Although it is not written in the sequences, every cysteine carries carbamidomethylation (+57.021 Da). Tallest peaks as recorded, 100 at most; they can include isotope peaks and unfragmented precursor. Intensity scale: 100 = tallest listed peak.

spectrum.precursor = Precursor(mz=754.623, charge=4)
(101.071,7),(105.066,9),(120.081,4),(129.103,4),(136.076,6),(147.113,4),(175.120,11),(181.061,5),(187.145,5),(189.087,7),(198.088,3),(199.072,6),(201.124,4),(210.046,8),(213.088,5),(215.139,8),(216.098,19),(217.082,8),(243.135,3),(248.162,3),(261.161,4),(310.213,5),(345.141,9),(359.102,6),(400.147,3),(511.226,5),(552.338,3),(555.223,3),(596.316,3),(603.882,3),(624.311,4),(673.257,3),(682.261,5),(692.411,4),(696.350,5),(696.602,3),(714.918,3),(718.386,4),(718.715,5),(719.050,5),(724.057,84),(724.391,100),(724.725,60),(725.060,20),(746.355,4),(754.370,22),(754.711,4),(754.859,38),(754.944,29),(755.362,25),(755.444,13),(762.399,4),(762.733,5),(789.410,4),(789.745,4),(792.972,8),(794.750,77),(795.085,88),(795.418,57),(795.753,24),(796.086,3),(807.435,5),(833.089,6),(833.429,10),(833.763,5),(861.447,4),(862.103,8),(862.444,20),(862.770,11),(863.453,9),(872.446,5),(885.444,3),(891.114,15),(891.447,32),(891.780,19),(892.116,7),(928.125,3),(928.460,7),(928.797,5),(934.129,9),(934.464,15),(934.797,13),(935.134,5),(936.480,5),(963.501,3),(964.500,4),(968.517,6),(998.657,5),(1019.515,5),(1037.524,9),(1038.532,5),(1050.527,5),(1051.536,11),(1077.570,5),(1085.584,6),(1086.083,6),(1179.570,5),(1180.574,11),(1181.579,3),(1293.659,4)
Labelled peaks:
| m/z | ion |
|---|---|
| 175.120 | y1+ +R |
| 552.338 | y10++ |
| 714.918 | y13++ +PVE |
| 792.972 | y14++ +R |
| 1085.584 | y19++ |
| 724.057 | y19+++ |
| 762.399 | y20+++ +D |
| 794.750 | y21+++ +P |
| 833.089 | y22+++ +D |
| 862.103 | y23+++ +S |
| 891.114 | y24+++ +S |
| 934.129 | y25+++ +Q(+0.98) |
| 216.098 | b2+ +SQ |
| 345.141 | b3+ +Q(+0.98) |
| 198.088 | b2-H2O+ |
| 199.072 | b2-NH3+ |
| 189.087 | int(Q(+0.98)S-CO) |
| 213.088 | int(DP) |
| 217.082 | int(Q(+0.98)S) |
| 101.071 | imm. Q |
| 136.076 | imm. Y |
| 724.391 | y19+++ iso1 |
| 724.725 | y19+++ iso2 |
| 725.060 | y19+++ iso3 |
| 762.733 | y20+++ iso1 |
| 795.085 | y21+++ iso1 |
| 795.418 | y21+++ iso2 |
| 795.753 | y21+++ iso3 |
| 833.429 | y22+++ iso1 |
| 833.763 | y22+++ iso2 |
| 862.444 | y23+++ iso1 |
| 891.447 | y24+++ iso1 |
| 891.780 | y24+++ iso2 |
| 892.116 | y24+++ iso3 |
| 934.464 | y25+++ iso1 |
| 934.797 | y25+++ iso2 |
| 935.134 | y25+++ iso3 |
| 1086.083 | y19++ iso1 |
Plausible peptides: {"SQQ(+0.98)SSDPDPNCVDRPVEGYLAVAVVRR": "highly likely"}
Formula: C126H203N39O45S
Cleavages seen: 11 of 26
Taxon: Homo sapiens
Precursor neutral mass: 3014.463 Da
Stretches of unproven order: S1-Q2, P9-D13, P15-E17, G18-R26

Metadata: Sampled organism(s): Homo sapiens. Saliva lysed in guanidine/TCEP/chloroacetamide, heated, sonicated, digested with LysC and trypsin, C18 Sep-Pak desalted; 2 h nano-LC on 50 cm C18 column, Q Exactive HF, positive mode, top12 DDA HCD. Enzyme used for proteolysis: trypsin. The data were collected using HCD fragmentation.